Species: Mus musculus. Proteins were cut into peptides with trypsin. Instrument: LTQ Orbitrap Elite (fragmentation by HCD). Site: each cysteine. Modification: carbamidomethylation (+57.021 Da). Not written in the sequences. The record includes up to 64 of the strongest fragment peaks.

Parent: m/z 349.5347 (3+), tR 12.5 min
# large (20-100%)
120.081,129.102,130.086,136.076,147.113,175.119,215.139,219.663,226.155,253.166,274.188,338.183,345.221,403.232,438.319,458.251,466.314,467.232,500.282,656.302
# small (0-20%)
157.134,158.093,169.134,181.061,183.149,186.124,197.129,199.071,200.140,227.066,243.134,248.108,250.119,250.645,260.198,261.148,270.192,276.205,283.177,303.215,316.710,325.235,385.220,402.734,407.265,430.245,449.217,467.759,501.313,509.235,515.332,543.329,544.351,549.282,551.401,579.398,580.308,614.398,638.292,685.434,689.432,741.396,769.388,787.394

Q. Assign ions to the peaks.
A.
y1 147.113
y2 260.198
y3 407.265
y5 2+ 316.710
y6 689.432
y6 2+ 345.221
y7 2+ 402.734
b2 243.134
b7 787.394
y1-H2O 129.102
y1-NH3 130.086
y8-H2O 2+ 458.251
b7-H2O 769.388
a2 215.139
internal-GPK 283.177
internal-GPKF 430.245
imm. F 120.081

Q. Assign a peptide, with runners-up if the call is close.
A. {"LEDGPKFLK": 0.99}